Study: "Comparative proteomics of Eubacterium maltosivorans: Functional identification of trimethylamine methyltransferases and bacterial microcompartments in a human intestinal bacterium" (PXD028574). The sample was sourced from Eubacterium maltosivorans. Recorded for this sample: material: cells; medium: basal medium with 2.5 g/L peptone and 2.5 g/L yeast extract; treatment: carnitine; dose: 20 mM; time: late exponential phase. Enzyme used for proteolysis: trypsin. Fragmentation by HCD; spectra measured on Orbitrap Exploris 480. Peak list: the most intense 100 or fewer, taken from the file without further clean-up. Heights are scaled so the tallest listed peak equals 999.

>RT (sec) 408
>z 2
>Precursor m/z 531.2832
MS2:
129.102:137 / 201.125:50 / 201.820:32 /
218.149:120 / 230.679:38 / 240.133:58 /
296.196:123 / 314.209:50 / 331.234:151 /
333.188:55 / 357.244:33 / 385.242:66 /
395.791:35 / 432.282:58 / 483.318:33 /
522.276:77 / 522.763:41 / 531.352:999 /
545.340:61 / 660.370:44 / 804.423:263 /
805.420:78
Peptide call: EKGSDVLGTR
Estimated confidence: probable, 90%
Also possible: none
Chemical formula: C43H76N14O17
Explained intensity: 26%
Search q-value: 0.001
Protein: Aspartyl/glutamyl-tRNA(Asn/Gln) amidotransferase subunit B (gatB, A0A4P9CBZ1)
Location: 200-209
Measured neutral mass: 1060.552 Da
Residues whose order the peaks leave open: E1-K2, G3-S4, V6-L7, G8-R10
Ion assignments: 240.133 is b2-18, 333.188 is y3, 522.276 is precursor-18(2+), 522.763 is precursor-17(2+), 545.340 is y5, 660.370 is y6, 804.423 is y8, 805.420 is y8 M+1